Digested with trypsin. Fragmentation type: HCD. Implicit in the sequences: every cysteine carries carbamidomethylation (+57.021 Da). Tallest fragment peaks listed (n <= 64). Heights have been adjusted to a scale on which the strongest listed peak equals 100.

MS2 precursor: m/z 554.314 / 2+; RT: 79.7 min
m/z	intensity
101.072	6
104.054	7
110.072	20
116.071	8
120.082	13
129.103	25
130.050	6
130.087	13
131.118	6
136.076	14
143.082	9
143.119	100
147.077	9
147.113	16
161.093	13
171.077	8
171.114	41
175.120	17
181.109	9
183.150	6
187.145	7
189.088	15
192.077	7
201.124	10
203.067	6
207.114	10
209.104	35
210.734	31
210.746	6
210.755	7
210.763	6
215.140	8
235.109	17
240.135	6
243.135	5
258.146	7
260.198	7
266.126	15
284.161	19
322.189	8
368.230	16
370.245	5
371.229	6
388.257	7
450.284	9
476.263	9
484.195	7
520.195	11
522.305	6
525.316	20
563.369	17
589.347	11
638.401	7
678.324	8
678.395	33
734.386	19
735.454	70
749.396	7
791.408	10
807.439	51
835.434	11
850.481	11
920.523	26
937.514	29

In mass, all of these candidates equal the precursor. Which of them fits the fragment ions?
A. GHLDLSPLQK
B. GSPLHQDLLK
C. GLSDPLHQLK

C: GLSDPLHQLK.

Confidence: 99%
Fragment annotation: 147.113 y(1) | 260.198 y(2) | 388.257 y(3) | 525.316 y(4) | 638.401 y(5) | 735.454 y(6) | 368.230 y(6) 2+ | 850.481 y(7) | 937.514 y(8) | 171.114 b(2) | 258.146 b(3) | 129.103 y(1)-H2O | 130.087 y(1)-NH3 | 370.245 y(3)-H2O | 371.229 y(3)-NH3 | 240.135 b(3)-H2O | 143.119 a(2) | 476.263 internal PLHQ | 589.347 internal PLHQL | 101.072 immonium Q | 110.072 immonium H